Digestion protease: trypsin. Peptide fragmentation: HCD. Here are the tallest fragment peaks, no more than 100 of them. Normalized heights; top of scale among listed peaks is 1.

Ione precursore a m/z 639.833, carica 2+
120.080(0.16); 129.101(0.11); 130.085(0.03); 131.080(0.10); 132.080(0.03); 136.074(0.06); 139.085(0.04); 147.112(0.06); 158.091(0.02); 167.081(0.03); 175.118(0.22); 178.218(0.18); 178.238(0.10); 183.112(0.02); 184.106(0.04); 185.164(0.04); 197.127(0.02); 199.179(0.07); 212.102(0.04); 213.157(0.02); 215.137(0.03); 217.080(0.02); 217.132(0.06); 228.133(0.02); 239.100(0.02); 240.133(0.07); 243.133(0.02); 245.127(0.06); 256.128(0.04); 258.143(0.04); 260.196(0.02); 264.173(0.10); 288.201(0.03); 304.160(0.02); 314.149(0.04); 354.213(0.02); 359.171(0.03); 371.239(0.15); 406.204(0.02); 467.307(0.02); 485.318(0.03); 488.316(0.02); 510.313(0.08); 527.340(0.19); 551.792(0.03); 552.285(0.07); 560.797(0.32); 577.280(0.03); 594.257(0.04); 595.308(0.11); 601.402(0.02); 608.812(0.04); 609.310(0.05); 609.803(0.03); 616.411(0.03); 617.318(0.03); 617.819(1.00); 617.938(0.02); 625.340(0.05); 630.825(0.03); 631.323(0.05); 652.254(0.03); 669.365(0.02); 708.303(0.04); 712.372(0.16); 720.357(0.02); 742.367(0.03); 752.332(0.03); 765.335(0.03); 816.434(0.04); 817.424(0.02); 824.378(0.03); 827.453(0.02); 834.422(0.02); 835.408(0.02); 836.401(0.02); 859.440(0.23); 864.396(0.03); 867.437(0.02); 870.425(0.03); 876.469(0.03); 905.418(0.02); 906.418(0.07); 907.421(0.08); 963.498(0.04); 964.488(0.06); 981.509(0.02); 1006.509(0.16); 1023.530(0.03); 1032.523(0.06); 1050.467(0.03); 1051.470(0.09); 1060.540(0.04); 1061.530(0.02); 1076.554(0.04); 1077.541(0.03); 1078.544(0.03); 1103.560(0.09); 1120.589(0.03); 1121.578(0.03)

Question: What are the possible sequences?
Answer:
* [Carbamidomethyl]-TPFFSDRPVR (fairly high, 90%)

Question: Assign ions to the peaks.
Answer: imm. F at 120.080, a1 at 131.080, y1-NH3 at 158.091, y1 at 175.118, a2 at 228.133, b2 at 256.128, y3-NH3 at 354.213, y3 at 371.239, y4-NH3 at 510.313, y4 at 527.340, y9-H2O++ at 551.792, y9-NH3++ at 552.285, y9++ at 560.797, int PFFSD at 594.257, y5-NH3 at 625.340, parent-H2O++ at 630.825, parent-NH3++ at 631.323, y6-NH3 at 712.372, b6 at 752.332, y7-NH3 at 859.440, y7 at 876.469, y8-NH3 at 1006.509, y8 at 1023.530, y9-NH3 at 1103.560, y9 at 1120.589